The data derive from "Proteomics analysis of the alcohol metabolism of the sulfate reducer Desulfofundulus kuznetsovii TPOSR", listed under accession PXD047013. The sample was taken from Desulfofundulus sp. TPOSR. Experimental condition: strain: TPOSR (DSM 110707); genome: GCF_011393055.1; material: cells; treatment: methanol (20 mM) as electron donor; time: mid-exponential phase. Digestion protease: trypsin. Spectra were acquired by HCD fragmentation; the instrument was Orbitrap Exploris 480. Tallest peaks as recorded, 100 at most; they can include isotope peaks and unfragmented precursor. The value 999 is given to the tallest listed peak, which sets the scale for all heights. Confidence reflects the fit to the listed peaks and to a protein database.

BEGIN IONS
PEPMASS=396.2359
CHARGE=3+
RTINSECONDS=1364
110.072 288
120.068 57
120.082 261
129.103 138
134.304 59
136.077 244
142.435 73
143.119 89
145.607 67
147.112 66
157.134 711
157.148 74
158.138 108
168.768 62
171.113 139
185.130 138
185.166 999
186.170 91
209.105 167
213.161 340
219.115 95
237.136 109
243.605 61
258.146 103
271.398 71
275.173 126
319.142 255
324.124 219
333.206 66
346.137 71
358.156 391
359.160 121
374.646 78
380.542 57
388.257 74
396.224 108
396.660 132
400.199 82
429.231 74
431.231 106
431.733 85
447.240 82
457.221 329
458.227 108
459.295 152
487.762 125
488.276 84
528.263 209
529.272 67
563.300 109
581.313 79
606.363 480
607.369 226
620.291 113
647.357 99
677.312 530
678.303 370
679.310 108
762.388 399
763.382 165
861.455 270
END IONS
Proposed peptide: IVLVDTVKHY
Confidence: high, 99%
Elemental formula: C56H91N13O15
Calculated monoisotopic mass: 1185.6758 Da
Matched intensity: 31%
Bonds covered: 6 of 9
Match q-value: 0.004
Order taken from the database: I1-V2, T6-V7, H9-Y10
Annotation: y2 +HY 319.14; y3 +K 447.24; y5 +TV 647.36; y6 +D 762.39; y7 +V 861.46; y7^2 431.23; b2 +IV 213.16; y3-H2O 429.23; a2 185.17; H immonium 110.07; Y immonium 136.08; a2 13C 186.17; y7^2 13C 431.73